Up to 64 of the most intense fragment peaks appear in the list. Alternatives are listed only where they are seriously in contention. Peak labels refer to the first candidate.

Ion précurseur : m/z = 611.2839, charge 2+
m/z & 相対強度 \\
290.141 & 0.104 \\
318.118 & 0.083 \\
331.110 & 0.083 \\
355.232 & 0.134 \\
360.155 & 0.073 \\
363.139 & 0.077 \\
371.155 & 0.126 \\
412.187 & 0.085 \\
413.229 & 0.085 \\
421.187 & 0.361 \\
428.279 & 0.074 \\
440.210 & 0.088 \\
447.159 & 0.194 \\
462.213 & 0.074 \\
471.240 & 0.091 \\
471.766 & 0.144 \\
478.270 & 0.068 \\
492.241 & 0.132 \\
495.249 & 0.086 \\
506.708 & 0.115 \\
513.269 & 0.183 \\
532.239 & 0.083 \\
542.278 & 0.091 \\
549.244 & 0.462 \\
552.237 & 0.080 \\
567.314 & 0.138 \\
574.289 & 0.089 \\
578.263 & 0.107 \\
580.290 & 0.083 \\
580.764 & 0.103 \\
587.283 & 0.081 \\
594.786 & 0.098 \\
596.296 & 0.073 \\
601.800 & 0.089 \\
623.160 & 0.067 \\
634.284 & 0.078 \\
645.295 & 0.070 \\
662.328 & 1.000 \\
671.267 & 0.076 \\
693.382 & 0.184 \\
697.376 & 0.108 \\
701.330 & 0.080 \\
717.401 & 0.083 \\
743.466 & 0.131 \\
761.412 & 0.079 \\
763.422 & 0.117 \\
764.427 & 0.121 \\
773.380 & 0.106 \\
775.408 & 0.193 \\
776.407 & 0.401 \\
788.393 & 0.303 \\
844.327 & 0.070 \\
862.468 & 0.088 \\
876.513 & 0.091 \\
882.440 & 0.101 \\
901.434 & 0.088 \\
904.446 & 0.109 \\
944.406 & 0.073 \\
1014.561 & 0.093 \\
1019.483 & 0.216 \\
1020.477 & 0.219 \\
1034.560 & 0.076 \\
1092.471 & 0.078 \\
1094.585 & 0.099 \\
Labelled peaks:
y2	290.141
y3	421.187
y4	549.244
y5	662.328
y6	775.408
y7	904.446
y8	1019.483
b3	318.118
b4	447.159
y5-NH3	645.295
internal LLQ	355.232
Likeliest peptide: AMDELLQMDR
Estimated confidence: firm, 99%
Chemical formula: C49H84N14O18S2
Error: +0.2 ppm
Matched intensity: 34%
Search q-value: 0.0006
Protein: Uncharacterized protein (CHLRE_03g145787v5, A8J2Z3)
Residues: 76-85
Measured neutral mass: 1220.553 Da

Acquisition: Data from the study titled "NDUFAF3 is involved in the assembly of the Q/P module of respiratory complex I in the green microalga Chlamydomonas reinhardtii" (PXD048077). The material is from Chlamydomonas reinhardtii. The sample: material: purified mitochondria; extract: immunoprecipitation eluate. The digesting enzyme was trypsin. The data come from Q Exactive.